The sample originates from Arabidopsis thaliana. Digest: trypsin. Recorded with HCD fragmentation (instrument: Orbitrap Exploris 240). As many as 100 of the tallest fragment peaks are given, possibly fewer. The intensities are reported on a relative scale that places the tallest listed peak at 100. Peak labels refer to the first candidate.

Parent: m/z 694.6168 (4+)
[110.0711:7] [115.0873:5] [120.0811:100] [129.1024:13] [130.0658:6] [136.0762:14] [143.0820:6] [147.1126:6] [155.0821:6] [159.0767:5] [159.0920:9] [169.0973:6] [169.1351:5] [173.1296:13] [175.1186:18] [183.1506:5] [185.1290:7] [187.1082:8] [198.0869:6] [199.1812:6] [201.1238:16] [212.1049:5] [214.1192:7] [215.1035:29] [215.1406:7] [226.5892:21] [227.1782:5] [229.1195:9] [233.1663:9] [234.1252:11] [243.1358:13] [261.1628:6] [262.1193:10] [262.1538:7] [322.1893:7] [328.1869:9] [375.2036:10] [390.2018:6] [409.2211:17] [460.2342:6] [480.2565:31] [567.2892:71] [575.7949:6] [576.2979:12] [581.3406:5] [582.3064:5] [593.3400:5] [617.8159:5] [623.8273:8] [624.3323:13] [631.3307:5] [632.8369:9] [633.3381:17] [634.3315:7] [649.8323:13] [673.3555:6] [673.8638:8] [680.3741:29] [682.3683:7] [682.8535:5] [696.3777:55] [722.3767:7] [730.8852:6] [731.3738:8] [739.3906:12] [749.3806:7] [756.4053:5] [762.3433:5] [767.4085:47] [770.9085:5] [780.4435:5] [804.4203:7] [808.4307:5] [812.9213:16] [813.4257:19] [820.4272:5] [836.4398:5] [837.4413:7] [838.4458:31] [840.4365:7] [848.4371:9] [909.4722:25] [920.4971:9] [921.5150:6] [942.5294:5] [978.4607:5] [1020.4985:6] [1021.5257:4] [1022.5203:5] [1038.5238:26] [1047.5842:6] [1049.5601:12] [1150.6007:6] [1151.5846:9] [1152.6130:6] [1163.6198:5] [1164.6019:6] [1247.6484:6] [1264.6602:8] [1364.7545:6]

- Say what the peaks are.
  m/z 175.12: y1
m/z 322.19: y2
m/z 409.22: y3
m/z 480.26: y4
m/z 567.29: y5
m/z 680.37: y6
m/z 767.41: y7
m/z 838.45: y8
m/z 909.47: y9
m/z 1038.52: y10
m/z 1151.58: y11
m/z 576.30: y11++
m/z 649.83: y12++
m/z 756.41: y14++
m/z 215.10: b2
m/z 328.19: b3
m/z 581.34: b5
m/z 1049.56: b9
m/z 1163.62: b10
m/z 582.31: b10++
m/z 1264.66: b11
m/z 632.84: b11++
m/z 682.37: b12++
m/z 739.39: b13++
m/z 812.92: b14++
m/z 749.38: y7-H2O
m/z 375.20: y7-H2O++
m/z 820.43: y8-H2O
m/z 1020.50: y10-H2O
m/z 1247.65: b11-NH3
m/z 623.83: b11-H2O++
m/z 673.36: b12-H2O++
m/z 673.86: b12-NH3++
m/z 730.89: b13-NH3++
m/z 804.42: b14-NH3++
m/z 187.11: a2
m/z 115.09: internal-AA-CO
m/z 143.08: internal-AA
m/z 159.08: internal-AS
m/z 173.13: internal-TV-CO
m/z 201.12: internal-TV
m/z 214.12: internal-VN
m/z 215.14: internal-EL-CO
m/z 229.12: internal-DI
m/z 233.17: internal-FL-CO
m/z 234.13: internal-NF-CO
m/z 243.14: internal-EL
m/z 261.16: internal-FL
m/z 262.12: internal-NF
m/z 390.20: internal-FLE
m/z 593.34: internal-PRPEL
m/z 120.08: Imm-F
m/z 813.43: b14++ 13C

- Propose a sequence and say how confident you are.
  VDIPRPELENTVNFLEAASLSASFR
ID confidence: 99%
Competing matches: -

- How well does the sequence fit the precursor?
  Error in ppm: +5.1 (calculated m/z 694.6133).

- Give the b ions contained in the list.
  b2, b3, b5, b9, b10, b11, b12, b13 and b14.

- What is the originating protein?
  15-cis-phytoene desaturase, chloroplastic/chromoplastic (PDS, Q07356), residues 60 to 84 (other genes whose proteins hold it: 2).

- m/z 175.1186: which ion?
  m/z: 175.1186 | Ion: y1 | Description: the last residue (R), charge 1+